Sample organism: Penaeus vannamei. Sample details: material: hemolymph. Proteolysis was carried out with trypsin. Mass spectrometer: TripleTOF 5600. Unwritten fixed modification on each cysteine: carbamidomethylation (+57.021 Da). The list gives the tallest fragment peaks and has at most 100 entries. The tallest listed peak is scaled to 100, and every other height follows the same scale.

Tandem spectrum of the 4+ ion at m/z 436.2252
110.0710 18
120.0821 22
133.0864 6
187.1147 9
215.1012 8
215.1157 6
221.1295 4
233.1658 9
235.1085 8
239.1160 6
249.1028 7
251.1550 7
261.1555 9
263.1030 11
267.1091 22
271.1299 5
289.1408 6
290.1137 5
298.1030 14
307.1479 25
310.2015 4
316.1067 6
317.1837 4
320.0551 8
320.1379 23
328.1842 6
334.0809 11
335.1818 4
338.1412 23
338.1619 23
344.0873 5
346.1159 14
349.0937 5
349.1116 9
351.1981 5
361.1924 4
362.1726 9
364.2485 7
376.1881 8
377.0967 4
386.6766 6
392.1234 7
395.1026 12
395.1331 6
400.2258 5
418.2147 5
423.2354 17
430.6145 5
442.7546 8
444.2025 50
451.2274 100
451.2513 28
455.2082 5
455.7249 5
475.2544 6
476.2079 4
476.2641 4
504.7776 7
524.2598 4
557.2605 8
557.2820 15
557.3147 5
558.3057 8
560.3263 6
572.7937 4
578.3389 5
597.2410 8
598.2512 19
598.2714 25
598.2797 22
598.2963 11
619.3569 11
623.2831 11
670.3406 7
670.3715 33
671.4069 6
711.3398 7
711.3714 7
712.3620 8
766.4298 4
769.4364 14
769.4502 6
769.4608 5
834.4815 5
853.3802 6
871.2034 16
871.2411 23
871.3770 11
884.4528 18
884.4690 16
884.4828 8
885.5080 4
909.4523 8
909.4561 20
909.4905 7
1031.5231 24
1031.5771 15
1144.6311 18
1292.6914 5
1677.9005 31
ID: HEALM(ox)LFDVLLHCK
Confidence: about even
Other contenders: HEALM(ox)LFDVLIHCK - about even
These differ only by I and L, which have the same mass.
Peak assignments (best match): 451.2274 b4 | 444.2025 y3 | 670.3715 y5 | 598.2714 b5 | 307.1479 y2 | 1031.5231 y8 | 338.1412 b3 | 320.1379 b3-H2O | 267.1091 b2 | 120.0821 immonium F | 1144.6311 y9 | 110.0710 immonium H | 423.2354 a4 | 884.4690 y7 | 557.2820 y4 | 769.4364 y6 | 362.1726 int FDV | 909.4523 b8-CH4SO | 376.1881 int LFD | 249.1028 b2-H2O | 711.3398 b6 | 328.1842 int DVL | 239.1160 a2 | 475.2544 int LFDV | 290.1137 y2-NH3